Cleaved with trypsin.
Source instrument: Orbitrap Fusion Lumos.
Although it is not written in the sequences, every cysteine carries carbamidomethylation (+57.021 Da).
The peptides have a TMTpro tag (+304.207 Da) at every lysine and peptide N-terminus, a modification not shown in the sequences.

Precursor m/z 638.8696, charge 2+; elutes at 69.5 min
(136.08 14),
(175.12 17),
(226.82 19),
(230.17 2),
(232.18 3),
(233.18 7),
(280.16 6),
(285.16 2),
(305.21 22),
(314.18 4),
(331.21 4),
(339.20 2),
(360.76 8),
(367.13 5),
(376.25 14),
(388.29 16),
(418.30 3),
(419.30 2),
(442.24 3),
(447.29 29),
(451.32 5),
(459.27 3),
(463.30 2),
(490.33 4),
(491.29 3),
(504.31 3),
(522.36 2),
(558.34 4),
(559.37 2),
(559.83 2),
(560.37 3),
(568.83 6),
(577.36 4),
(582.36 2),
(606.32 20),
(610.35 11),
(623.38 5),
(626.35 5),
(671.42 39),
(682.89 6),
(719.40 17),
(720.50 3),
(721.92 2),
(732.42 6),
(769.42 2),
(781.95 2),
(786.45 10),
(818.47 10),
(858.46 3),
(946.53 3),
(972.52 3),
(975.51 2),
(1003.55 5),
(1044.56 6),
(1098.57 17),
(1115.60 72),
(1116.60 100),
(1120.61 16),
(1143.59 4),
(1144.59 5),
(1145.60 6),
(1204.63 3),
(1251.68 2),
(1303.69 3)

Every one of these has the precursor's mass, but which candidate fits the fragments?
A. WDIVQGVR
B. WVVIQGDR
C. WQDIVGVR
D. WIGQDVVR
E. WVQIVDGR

Answer: A (WDIVQGVR). Compare the matched b and y ions: 12 for A, 3 for B, 6 for C, 4 for D and 4 for E.

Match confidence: 99%
Peak assignments: 175.12 y1, 285.16 internal VQG, 305.21 tag ion, 314.18 y3-NH3, 331.21 y3, 442.24 y4-NH3, 459.27 y4, 463.30 a1, 491.29 b1, 558.34 y5, 606.32 b2, 671.42 y6, 719.40 b3, 769.42 y7-NH3, 786.45 y7, 818.47 b4, 946.53 b5, 1003.55 b6